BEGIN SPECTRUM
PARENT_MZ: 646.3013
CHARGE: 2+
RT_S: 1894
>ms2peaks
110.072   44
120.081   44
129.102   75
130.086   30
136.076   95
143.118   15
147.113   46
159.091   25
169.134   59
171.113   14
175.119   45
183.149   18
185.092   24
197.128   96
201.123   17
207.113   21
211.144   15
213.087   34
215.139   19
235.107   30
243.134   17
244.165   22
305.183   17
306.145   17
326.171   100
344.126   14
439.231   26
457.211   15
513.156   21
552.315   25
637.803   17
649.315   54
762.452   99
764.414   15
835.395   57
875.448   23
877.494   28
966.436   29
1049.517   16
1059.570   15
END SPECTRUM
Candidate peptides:
  (+26.02)-LGEMWSEQSAK | 90%
Calculated mass: 1290.5914 Da
Intensity explained: 45%
Precursor neutral mass: 1290.588 Da
Order not shown by the fragments: L1-G2, S6-Q8, S9-A10
Assigned peaks:
326.171 b3
197.128 b2
129.102 y1-H2O
169.134 a2
835.395 y7
649.315 y6
147.113 y1
130.086 y1-NH3
966.436 y8
159.091 Imm-W
305.183 y3
201.123 y2-NH3
457.211 b4

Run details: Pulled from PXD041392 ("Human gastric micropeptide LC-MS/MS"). Species: Homo sapiens. Experimental condition: extract: 3-10 kDa ultrafiltration fraction. The protease here was trypsin. The instrument was Orbitrap Fusion Lumos, and the fragmentation method was HCD.